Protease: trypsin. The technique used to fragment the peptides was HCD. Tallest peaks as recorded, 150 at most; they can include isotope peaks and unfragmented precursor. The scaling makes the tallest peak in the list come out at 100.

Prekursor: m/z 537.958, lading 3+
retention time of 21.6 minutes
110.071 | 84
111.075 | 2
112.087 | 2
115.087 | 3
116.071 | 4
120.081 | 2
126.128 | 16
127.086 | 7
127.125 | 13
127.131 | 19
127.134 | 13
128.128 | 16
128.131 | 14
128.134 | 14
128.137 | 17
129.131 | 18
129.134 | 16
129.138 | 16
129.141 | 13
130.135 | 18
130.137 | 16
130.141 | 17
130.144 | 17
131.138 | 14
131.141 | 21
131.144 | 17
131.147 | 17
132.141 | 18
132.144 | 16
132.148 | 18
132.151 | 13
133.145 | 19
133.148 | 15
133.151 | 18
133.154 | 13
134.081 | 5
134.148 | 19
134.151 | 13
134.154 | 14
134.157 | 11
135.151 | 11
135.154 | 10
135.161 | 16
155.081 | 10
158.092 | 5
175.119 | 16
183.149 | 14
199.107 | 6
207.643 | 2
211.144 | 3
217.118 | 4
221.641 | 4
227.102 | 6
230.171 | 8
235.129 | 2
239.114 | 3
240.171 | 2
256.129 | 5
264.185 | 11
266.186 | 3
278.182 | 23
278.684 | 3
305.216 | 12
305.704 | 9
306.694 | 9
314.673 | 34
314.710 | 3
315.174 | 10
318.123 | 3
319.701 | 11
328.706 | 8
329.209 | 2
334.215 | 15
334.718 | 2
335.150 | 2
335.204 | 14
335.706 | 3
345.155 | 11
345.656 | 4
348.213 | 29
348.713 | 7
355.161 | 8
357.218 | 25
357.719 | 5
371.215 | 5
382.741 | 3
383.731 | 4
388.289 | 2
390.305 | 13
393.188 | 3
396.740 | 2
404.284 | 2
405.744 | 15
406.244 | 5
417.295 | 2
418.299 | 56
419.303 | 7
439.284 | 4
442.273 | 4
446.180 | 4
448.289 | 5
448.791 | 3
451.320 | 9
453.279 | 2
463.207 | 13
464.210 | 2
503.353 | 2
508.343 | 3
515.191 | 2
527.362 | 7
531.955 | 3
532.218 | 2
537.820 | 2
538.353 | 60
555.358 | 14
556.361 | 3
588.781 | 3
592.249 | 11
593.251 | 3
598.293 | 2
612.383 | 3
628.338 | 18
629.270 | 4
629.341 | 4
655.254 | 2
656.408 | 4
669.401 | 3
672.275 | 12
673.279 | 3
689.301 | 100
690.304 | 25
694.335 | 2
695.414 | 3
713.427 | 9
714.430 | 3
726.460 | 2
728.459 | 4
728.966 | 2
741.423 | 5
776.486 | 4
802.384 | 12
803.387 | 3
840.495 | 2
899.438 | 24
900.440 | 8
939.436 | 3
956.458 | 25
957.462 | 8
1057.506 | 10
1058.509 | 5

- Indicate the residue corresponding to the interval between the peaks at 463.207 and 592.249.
  Difference 129.042, in line with glutamate (E) (residue mass 129.043).

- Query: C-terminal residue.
  The residue is arginine (R).

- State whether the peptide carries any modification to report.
  Yes, this peptide carries a TMTpro tag on the N-terminus and carbamidomethylation on C10.

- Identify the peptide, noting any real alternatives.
  (+304.21)-LHTGPLPEQC(+57.02)R
How sure: firm

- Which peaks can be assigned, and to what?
  175.119 → y(1)
335.150 → y(2)
463.207 → y(3)
592.249 → y(4)
689.301 → y(5)
345.155 → y(5)++
802.384 → y(6)
899.438 → y(7)
956.458 → y(8)
1057.506 → y(9)
418.299 → b(1)
555.358 → b(2)
278.182 → b(2)++
656.408 → b(3)
328.706 → b(3)++
713.427 → b(4)
357.218 → b(4)++
405.744 → b(5)++
158.092 → y(1)-NH3
318.123 → y(2)-NH3
446.180 → y(3)-NH3
672.275 → y(5)-NH3
393.188 → y(6)-NH3++
939.436 → y(8)-NH3
588.781 → y(10)-H2O++
319.701 → b(3)-H2O++
695.414 → b(4)-H2O
348.213 → b(4)-H2O++
396.740 → b(5)-H2O++
453.279 → b(6)-H2O++
390.305 → a(1)
527.362 → a(2)
531.955 → p-H2O+++
127.086 → internal GP-CO
155.081 → internal GP
183.149 → internal PL-CO
199.107 → internal PE-CO
211.144 → internal PL
227.102 → internal PE
239.114 → internal HT
256.129 → internal TGP
355.161 → internal PEQ
515.191 → internal PEQC(+57.02)
110.071 → imm(H)
112.087 → imm(R-NH3)
305.216 → whole tag
126.128 → tag reporter
127.125 → tag reporter
127.131 → tag reporter
127.134 → tag reporter
128.128 → tag reporter
128.131 → tag reporter
128.134 → tag reporter
128.137 → tag reporter
129.131 → tag reporter
129.134 → tag reporter
129.138 → tag reporter
129.141 → tag reporter
130.135 → tag reporter
130.137 → tag reporter
130.141 → tag reporter
130.144 → tag reporter
131.138 → tag reporter
131.141 → tag reporter
131.144 → tag reporter
131.147 → tag reporter
132.141 → tag reporter
132.144 → tag reporter
132.148 → tag reporter
132.151 → tag reporter
133.145 → tag reporter
133.148 → tag reporter
133.151 → tag reporter
133.154 → tag reporter
134.148 → tag reporter
134.151 → tag reporter
134.154 → tag reporter
134.157 → tag reporter
135.151 → tag reporter
135.154 → tag reporter
135.161 → tag reporter
111.075 → imm(H) M+1
278.684 → b(2)++ M+1
329.209 → b(3)++ M+1
345.656 → y(5)++ M+1
348.713 → b(4)-H2O++ M+1
357.719 → b(4)++ M+1
406.244 → b(5)++ M+1
419.303 → b(1) M+1
464.210 → y(3) M+1
556.361 → b(2) M+1
593.251 → y(4) M+1
673.279 → y(5)-NH3 M+1
690.304 → y(5) M+1
714.430 → b(4) M+1
803.387 → y(6) M+1
900.440 → y(7) M+1
957.462 → y(8) M+1
1058.509 → y(9) M+1

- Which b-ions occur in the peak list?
  b1, b2, b3, b4 and b5.